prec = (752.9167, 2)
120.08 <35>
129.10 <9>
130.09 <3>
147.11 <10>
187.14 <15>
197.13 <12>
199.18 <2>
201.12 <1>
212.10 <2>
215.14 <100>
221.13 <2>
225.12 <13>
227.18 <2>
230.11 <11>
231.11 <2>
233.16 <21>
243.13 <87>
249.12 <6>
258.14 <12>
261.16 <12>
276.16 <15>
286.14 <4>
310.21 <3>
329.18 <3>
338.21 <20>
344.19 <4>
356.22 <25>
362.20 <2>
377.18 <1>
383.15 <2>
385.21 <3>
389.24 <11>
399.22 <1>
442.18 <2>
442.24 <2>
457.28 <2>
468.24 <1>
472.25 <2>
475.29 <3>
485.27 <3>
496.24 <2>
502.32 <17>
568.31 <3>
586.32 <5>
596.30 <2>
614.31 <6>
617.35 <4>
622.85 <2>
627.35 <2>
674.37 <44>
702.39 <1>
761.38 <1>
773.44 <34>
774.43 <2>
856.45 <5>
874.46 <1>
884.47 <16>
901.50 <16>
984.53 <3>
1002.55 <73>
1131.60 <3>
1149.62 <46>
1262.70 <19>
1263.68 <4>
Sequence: EILFTQVGDLIEK
Match confidence: high
Also possible: none
Elemental formula: C69H113N15O22 | Calculated mass: 1503.8185 Da | Precursor mass error: +0.3 ppm | Share of listed intensity explained: 91% | Protein: Multifunctional fusion protein (rpoA, A0A060HJ87) | Precursor neutral mass: 1503.819 Da | Residues the ladder does not order: E1-I2
Marked peaks:
120.08 <35> (imm. F)
129.10 <9> (y1-H2O)
130.09 <3> (y1-NH3)
147.11 <10> (y1)
187.14 <15> (unknown)
197.13 <12> (unknown)
199.18 <2> (IL-CO internal)
201.12 <1> (unknown)
212.10 <2> (TQ-H2O internal)
215.14 <100> (a2)
221.13 <2> (FT-CO internal)
225.12 <13> (b2-H2O)
227.18 <2> (IL internal)
230.11 <11> (TQ internal)
231.11 <2> (FT-H2O internal)
233.16 <21> (LF-CO internal)
243.13 <87> (b2)
249.12 <6> (FT internal)
258.14 <12> (y2-H2O)
261.16 <12> (LF internal)
276.16 <15> (y2)
286.14 <4> (GDL internal)
310.21 <3> (unknown)
329.18 <3> (TQV internal)
338.21 <20> (b3-H2O)
344.19 <4> (LFT-H2O internal)
356.22 <25> (b3)
362.20 <2> (LFT internal)
377.18 <1> (FTQ internal)
383.15 <2> (unknown)
385.21 <3> (VGDL internal)
389.24 <11> (y3)
399.22 <1> (GDLI internal)
442.18 <2> (unknown)
442.24 <2> (y8-H2O++)
457.28 <2> (unknown)
468.24 <1> (unknown)
472.25 <2> (unknown)
475.29 <3> (ILFT internal)
485.27 <3> (b4-H2O)
496.24 <2> (unknown)
502.32 <17> (y4)
568.31 <3> (unknown)
586.32 <5> (b5-H2O)
596.30 <2> (unknown)
614.31 <6> (unknown)
617.35 <4> (y5)
622.85 <2> (y11-H2O++)
627.35 <2> (unknown)
674.37 <44> (y6)
702.39 <1> (unknown)
761.38 <1> (unknown)
773.44 <34> (y7)
774.43 <2> (unknown)
856.45 <5> (unknown)
874.46 <1> (unknown)
884.47 <16> (y8-NH3)
901.50 <16> (y8)
984.53 <3> (y9-H2O)
1002.55 <73> (y9)
1131.60 <3> (y10-H2O)
1149.62 <46> (y10)
1262.70 <19> (y11)
1263.68 <4> (unknown)

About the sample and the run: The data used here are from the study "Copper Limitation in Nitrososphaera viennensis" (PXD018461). The biological source of the sample is Nitrososphaera viennensis EN76. Sample details: strain: EN76; material: cells; treatment: copper limitation (TETA chelator); time: 13 days; extract: TRIzol protein extract. Protein cleavage by trypsin. Tandem mass spectra were obtained on Q Exactive Plus. Fragments with a clear isotope pattern were recalculated as singly charged ions.